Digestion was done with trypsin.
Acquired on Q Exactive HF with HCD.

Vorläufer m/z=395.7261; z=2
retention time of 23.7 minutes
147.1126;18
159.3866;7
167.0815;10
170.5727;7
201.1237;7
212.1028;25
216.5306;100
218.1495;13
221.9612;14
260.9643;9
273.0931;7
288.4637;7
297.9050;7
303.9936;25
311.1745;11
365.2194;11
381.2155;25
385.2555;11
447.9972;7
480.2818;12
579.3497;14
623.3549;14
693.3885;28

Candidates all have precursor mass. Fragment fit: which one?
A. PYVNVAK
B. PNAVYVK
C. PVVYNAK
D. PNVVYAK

Option D. A count of matched b and y ions gives 3 for A, 4 for B, 3 for C and 8 for D.

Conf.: confident
Peak identities: 147.1126 [y1]; 201.1237 [y2-NH3]; 212.1028 [b2]; 218.1495 [y2]; 311.1745 [b3]; 381.2155 [y3]; 480.2818 [y4]; 579.3497 [y5]; 693.3885 [y6]